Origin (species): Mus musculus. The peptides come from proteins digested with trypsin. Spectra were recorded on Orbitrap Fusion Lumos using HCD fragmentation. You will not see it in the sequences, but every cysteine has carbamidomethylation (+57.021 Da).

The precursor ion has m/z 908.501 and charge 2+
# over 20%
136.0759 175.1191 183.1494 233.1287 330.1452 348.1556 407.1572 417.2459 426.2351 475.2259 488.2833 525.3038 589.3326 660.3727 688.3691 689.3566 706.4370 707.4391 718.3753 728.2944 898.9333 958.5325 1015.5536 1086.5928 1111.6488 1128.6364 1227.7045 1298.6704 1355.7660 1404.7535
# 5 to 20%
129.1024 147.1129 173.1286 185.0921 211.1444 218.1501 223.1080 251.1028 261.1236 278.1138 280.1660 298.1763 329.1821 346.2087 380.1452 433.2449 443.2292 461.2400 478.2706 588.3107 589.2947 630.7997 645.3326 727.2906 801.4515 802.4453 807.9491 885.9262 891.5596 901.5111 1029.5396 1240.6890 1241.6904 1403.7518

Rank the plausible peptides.
1. YPSLQVIGGNVVTAAQAK - near certain, 99%

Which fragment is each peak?
1015.5536 [y11]; 1128.6364 [y12]; 1227.7045 [y13]; 426.2351 [int. PSLQ]; 589.3326 [y6]; 525.3038 [int. PSLQV]; 417.2459 [y4]; 348.1556 [b3]; 1355.7660 [y14]; 688.3691 [b6]; 136.0759 [Imm-Y]; 488.2833 [y5]; 660.3727 [a6]; 330.1452 [b3-18]; 958.5325 [y10]; 233.1287 [a2]; 147.1129 [y1]; 261.1236 [b2]; 589.2947 [b5]; 298.1763 [int. PSL]; 218.1501 [y2]; 329.1821 [y3-17]; 801.4515 [b7]; 443.2292 [b4-18]; 129.1024 [y1-18]; 433.2449 [a4]; 901.5111 [y9]; 280.1660 [int. PSL-18]; 346.2087 [y3]; 461.2400 [b4]; 1029.5396 [b10]; 185.0921 [int. PS]

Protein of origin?
Inosine-5'-monophosphate dehydrogenase 2 (Impdh2, P24547), residues 294 to 311.

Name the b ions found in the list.
b2, b3, b4, b5, b6, b7 and b10.